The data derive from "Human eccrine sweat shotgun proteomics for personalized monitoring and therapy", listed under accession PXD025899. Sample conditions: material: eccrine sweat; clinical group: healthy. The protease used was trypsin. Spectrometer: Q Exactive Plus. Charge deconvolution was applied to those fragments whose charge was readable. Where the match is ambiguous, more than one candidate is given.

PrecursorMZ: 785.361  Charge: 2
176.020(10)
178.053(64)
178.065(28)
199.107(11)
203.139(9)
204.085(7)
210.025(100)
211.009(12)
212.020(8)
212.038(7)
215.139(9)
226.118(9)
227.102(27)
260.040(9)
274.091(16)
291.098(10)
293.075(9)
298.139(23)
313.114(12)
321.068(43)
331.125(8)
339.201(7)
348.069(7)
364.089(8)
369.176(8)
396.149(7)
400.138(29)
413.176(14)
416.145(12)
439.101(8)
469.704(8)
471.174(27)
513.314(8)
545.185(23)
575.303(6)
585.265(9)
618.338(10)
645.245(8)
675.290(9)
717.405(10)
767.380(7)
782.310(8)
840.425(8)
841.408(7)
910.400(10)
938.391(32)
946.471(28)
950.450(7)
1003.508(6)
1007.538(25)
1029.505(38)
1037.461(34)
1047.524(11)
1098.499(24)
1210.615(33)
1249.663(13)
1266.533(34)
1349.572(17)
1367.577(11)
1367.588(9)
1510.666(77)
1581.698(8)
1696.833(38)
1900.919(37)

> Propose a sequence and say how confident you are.
C[+57.0215]C[+57.0215]PQVHGVVNDTIA (prob. 99%)

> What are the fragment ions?
203.139 [y2] | 1249.663 [y12] | 321.068 [b2] | 645.245 [b5] | 782.310 [b6] | 938.391 [b8] | 469.704 [b8++] | 1037.461 [b9] | 1266.533 [b11] | 1367.588 [b12] | 1349.572 [b12-H2O] | 675.290 [b12-H2O++] | 293.075 [a2] | 910.400 [a8]

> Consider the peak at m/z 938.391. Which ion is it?
m/z: 938.391 | Ion: b8 | Description: the first 8 residues (CCPQVHGV), charge 1+